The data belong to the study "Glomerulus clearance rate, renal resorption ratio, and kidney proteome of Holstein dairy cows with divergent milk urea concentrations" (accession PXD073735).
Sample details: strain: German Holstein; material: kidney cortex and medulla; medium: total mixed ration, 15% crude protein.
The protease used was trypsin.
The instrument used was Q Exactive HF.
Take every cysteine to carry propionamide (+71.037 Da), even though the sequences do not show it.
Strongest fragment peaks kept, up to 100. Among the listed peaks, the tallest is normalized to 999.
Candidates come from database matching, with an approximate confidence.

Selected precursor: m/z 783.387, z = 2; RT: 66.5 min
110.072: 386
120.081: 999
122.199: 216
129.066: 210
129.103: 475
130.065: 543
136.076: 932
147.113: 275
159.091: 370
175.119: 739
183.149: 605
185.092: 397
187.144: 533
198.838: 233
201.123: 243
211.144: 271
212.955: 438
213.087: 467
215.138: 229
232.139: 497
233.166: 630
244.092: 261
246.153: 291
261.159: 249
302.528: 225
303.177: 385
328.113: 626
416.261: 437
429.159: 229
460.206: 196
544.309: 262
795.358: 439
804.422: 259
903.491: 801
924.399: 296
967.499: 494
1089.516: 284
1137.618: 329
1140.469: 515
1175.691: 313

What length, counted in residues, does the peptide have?
Residue count: 14.

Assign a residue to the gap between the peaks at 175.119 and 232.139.
The gap amounts to 57.020; the matching residue is glycine (G) at residue mass 57.021.

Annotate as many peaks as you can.
ion	m/z
y1	175.119
y2	232.139
y3	303.177
y4	416.261
y8	967.499
y10	1137.618
b2	213.087
b3	328.113
b4	429.159
a2	185.092
Y immonium	136.076

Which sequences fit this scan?
DPDTGLYM[Oxidation]LQLAGR (very high, 99%)

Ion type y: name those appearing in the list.
y1, y2, y3, y4, y8 and y10.

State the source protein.
Epiplakin 1 (EPPK1, A0A3Q1LMV9), residues 2405 to 2418.

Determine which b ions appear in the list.
b2, b3 and b4.

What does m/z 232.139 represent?
The ion y2 gives the peak at m/z 232.139; it corresponds to the last 2 residues (GR), charge 1+.